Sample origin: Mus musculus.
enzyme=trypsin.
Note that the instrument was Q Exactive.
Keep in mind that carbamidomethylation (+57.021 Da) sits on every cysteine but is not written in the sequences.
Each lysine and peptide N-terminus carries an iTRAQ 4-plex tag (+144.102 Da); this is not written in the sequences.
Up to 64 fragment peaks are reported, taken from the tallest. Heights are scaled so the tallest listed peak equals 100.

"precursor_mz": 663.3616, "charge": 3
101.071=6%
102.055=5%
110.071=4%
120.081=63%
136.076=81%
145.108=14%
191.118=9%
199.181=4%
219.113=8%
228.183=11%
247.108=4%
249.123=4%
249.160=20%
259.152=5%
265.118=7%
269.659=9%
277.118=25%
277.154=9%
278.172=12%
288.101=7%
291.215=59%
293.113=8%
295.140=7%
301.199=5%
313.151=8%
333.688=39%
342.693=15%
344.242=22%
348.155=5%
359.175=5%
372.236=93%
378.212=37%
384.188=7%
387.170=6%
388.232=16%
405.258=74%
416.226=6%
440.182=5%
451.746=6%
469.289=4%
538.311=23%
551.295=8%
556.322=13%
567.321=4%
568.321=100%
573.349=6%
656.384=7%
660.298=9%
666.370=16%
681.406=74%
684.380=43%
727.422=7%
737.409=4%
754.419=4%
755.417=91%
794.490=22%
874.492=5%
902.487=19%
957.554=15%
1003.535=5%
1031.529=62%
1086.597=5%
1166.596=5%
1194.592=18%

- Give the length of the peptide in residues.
  The peptide is 15 residues long.

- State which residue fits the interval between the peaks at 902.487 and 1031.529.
  The spacing of 129.042 matches glutamate (E), whose residue mass is 129.043.

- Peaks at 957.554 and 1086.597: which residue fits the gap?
  The residue mass of glutamate (E) is 129.043, which matches the gap of 129.043.

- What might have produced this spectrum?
  GGLPSQAFEYILYNK (99%)

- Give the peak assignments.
  101.071	Q immonium
102.055	E immonium
120.081	F immonium
136.076	Y immonium
145.108	intact tag
191.118	internal AF-CO
219.113	internal AF
249.123	internal FE-CO
249.160	internal YI-CO
259.152	b2
265.118	internal EY-CO
277.118	internal FE
277.154	internal YI
291.215	y1
293.113	internal EY
295.140	internal PSQ-H2O
313.151	internal PSQ
344.242	a3
348.155	internal AFE
372.236	b3
384.188	internal PSQA
388.232	y2-NH3
405.258	y2
440.182	internal FEY
469.289	b4
538.311	b5-H2O
551.295	y3-NH3
556.322	b5
568.321	y3
656.384	a6
660.298	internal PSQAFE
666.370	b6-H2O
681.406	y4
684.380	b6
727.422	a7
737.409	b7-H2O
755.417	b7
794.490	y5
874.492	a8
902.487	b8
957.554	y6
1003.535	a9
1031.529	b9
1086.597	y7
1166.596	a10
1194.592	b10

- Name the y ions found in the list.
  y1, y2, y3, y4, y5, y6 and y7.

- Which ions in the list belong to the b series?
  b2, b3, b4, b5, b6, b7, b8, b9 and b10.